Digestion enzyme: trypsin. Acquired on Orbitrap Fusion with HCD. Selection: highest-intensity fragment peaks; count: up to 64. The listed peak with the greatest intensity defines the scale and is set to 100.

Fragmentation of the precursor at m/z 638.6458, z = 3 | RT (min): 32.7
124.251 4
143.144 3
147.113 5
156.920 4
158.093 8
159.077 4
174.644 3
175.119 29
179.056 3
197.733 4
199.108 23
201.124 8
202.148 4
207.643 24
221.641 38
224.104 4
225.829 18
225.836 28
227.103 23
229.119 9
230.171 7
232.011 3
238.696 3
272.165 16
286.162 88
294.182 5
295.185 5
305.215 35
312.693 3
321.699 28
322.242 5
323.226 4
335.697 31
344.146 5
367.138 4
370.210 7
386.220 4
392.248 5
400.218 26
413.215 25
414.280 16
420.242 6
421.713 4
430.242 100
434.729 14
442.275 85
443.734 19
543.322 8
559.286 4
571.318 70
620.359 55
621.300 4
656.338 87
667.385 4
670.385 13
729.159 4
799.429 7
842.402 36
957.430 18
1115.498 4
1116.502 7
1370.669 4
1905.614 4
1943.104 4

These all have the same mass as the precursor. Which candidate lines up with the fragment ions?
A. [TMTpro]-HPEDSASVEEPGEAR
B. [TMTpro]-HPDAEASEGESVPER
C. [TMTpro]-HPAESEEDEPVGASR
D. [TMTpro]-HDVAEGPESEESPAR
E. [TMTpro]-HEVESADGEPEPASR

[TMTpro]-HEVESADGEPEPASR, option E. b and y ions with a match: 3 for A, 3 for B, 4 for C, 5 for D and 16 for E.

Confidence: 99%
Fragment assignments:
  430.24 y4
  286.16 b2^2
  656.34 y6
  442.28 b1
  571.32 b2
  221.64 b1^2
  842.40 y8
  305.22 intact tag
  335.70 b3^2
  175.12 y1
  400.22 b4^2
  413.22 y4-17
  227.10 internal EP
  199.11 internal EP-28
  443.73 b5^2
  957.43 y9
  414.28 a1
  434.73 b5-18^2
  670.39 b3
  229.12 internal EV
  201.12 internal EV-28
  543.32 a2
  158.09 y1-17
  799.43 b4
  559.29 y5
  1115.50 y11
  159.08 internal SA